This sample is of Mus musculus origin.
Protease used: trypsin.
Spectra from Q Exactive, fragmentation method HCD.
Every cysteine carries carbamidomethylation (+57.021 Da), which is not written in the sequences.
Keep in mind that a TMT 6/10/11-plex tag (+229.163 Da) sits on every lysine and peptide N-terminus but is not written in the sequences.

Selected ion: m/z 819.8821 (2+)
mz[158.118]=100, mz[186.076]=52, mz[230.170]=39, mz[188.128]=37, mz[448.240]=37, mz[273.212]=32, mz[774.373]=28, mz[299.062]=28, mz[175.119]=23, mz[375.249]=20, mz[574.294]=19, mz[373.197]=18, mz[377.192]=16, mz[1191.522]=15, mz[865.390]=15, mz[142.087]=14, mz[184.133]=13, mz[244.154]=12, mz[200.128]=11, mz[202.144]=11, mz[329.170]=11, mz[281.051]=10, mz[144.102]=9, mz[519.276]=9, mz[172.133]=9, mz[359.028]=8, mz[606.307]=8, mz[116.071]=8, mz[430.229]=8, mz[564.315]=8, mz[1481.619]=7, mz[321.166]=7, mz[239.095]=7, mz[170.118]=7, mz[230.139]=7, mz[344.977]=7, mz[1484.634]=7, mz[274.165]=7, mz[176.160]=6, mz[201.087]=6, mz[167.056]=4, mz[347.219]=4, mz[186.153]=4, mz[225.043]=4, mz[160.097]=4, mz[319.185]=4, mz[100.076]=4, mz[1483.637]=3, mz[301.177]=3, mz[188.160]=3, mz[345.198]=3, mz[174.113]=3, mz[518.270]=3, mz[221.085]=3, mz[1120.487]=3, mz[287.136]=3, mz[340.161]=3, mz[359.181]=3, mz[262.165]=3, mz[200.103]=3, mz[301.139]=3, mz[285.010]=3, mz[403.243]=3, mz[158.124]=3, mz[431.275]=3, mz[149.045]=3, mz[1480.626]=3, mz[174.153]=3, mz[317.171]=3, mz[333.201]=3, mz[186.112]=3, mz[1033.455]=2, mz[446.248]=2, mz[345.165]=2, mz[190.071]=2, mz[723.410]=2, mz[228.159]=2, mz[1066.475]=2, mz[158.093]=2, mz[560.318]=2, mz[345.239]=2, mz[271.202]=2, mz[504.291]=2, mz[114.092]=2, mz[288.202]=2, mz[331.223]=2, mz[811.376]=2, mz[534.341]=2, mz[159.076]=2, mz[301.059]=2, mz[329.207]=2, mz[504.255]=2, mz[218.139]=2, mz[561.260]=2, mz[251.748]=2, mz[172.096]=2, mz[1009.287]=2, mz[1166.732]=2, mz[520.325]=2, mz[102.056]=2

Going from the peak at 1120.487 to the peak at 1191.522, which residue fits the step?
Taking the difference yields 71.035, in agreement with alanine (A), residue mass 71.037.

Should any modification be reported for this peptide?
Yes. To be listed: dioxidation on W1.

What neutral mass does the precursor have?
Evaluating 2 × (m/z − 1.00728) gives 1637.750 Da.

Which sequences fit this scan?
W[+31.9898]ASSGDAEAQAER - strong, 90%

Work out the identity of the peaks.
[(102.056, "imm(E)"), (158.093, "y1-NH3"), (175.119, "y1"), (230.170, "tag ion"), (287.136, "y2-NH3"), (448.240, "b1"), (519.276, "b2"), (574.294, "y5"), (606.307, "b3"), (774.373, "y7"), (865.390, "b6"), (1033.455, "y10"), (1120.487, "y11"), (1191.522, "y12")]

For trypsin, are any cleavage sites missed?
No missed cleavages.

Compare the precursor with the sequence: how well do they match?
Calculated m/z 819.8815 implies an error of +0.7 ppm.

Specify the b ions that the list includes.
b1, b2, b3 and b6.

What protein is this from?
Kelch-like protein 40 (Klhl40, Q9D783), residues 201 to 213.